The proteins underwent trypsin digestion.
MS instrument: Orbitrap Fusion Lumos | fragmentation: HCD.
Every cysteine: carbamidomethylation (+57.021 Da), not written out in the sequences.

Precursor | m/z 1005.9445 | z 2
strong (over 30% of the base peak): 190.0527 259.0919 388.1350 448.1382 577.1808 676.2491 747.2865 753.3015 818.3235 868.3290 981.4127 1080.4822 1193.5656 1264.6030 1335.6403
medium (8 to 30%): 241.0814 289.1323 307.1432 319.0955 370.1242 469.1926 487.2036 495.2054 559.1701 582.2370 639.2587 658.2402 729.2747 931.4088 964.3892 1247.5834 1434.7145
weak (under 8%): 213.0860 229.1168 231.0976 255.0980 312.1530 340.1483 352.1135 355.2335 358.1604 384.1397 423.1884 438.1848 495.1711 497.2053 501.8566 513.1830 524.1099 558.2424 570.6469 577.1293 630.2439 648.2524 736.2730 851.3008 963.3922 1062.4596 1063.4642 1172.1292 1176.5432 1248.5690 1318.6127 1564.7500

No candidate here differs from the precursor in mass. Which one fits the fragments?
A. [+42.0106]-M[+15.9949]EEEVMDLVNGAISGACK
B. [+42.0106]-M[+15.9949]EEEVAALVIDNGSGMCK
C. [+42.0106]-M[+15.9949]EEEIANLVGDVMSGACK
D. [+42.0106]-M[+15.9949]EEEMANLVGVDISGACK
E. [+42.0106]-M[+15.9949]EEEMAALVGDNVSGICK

B: [+42.0106]-M[+15.9949]EEEVAALVIDNGSGMCK. Count the b and y ions that match: 8 for A, 21 for B, 6 for C, 6 for D and 8 for E.

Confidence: 99%
Fragment ions: {"y2": 307.1432, "y3": 438.1848, "y4": 495.2054, "y5": 582.2370, "y6": 639.2587, "y7": 753.3015, "y8": 868.3290, "y9": 981.4127, "y10": 1080.4822, "y11": 1193.5656, "y12": 1264.6030, "y13": 1335.6403, "y14": 1434.7145, "b1": 190.0527, "b2": 319.0955, "b3": 448.1382, "b4": 577.1808, "b5": 676.2491, "b6": 747.2865, "b7": 818.3235, "b8": 931.4088, "y2-H2O": 289.1323, "y7-NH3": 736.2730, "y8-NH3": 851.3008, "y9-NH3": 964.3892, "y10-NH3": 1063.4642, "y11-NH3": 1176.5432, "y12-NH3": 1247.5834, "y13-NH3": 1318.6127, "b2-CH4SO": 255.0980, "b3-CH4SO": 384.1397, "b4-CH4SO": 513.1830, "b4-H2O": 559.1701, "b5-H2O": 658.2402, "b6-H2O": 729.2747, "a5": 648.2524, "int. EV": 229.1168, "int. EE-CO": 231.0976, "int. EE-H2O": 241.0814, "int. EE": 259.0919, "int. EEV-H2O": 340.1483, "int. VAAL": 355.2335, "int. EEV": 358.1604, "int. EEE-H2O": 370.1242, "int. EEE": 388.1350, "int. EEEV": 487.2036}